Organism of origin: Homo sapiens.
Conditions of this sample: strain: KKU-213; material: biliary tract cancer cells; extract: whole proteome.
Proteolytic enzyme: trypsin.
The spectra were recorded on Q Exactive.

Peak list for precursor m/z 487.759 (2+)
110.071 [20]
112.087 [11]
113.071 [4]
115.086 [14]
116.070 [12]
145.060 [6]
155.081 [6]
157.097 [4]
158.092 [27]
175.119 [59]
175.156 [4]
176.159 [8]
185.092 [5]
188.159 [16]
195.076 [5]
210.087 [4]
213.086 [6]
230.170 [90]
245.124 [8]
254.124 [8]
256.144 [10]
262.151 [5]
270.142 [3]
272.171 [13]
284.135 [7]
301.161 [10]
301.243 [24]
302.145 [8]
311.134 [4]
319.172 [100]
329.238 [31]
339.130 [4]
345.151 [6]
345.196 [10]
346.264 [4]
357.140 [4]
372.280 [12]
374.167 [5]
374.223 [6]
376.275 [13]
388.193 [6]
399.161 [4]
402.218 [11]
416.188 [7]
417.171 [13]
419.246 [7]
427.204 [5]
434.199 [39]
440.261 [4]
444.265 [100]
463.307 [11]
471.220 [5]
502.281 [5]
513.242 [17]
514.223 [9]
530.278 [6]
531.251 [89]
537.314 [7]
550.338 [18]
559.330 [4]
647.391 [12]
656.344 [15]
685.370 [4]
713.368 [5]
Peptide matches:
#1 (tmt)-VDPN(deam)GSR: confident
Cleavages seen: 6 of 6; Protein: DNA damage-binding protein 1 (DDB1, Q16531); Residues: 264-270; Order not fixed by the main ion series: none
Explained peaks: y1 +R 175.119, y2 +S 262.151, y3 +G 319.172, y4 +N(deam) 434.199, y5 +P 531.251, b1 +(tmt)-V 329.238, b2 +D 444.265, b4 +PN(deam) 656.344, b5 +G 713.368, y1-NH3 158.092, y2-NH3 245.124, y3-H2O 301.161, y3-NH3 302.145, y4-H2O 416.188, y4-NH3 417.171, y5-H2O 513.242, y5-NH3 514.223, a1 301.243, a5 685.370, internal GS 145.060, internal DP-CO 185.092, internal DP 213.086, internal PN(deam)GS 357.140, Imm-R-NH3 112.087, whole tag 230.170